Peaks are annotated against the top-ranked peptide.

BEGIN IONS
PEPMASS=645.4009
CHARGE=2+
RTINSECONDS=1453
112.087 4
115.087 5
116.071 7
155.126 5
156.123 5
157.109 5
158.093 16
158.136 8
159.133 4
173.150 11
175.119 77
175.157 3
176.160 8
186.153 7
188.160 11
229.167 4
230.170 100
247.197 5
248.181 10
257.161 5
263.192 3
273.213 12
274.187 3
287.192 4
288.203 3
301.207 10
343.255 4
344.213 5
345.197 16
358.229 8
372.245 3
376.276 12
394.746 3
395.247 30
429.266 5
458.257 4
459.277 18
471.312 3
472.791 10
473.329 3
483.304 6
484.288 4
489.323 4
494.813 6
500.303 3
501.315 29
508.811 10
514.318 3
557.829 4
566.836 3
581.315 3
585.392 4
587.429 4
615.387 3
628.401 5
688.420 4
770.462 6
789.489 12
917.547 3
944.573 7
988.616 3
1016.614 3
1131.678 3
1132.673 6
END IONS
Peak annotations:
- 175.119: y1
- 274.187: y2
- 501.315: y4
- 587.429: b1
- 789.489: b3
- 917.547: b4
- 459.277: b4^2
- 1016.614: b5
- 508.811: b5^2
- 157.109: y1-H2O
- 158.093: y1-NH3
- 257.161: y2-NH3
- 483.304: y4-H2O
- 484.288: y4-NH3
- 500.303: b5-NH3^2
- 988.616: a5
- 112.087: R-NH3 immonium
- 230.170: tag ion
Candidates: {"[TMT6plex]-K[TMT6plex]SDQVVR": "fairly confident"}
Modified residues: a TMT 6/10/11-plex tag on the N-terminus and a TMT 6/10/11-plex tag on K1 | Error: +0.3 ppm | Bond coverage: 5 of 6 | Observed mass: 1288.787 Da | Stretches of unproven order: S2-D3

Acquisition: Peptides were generated by digestion with trypsin. The fragmentation method was HCD, and the measurements were made on Q Exactive HF.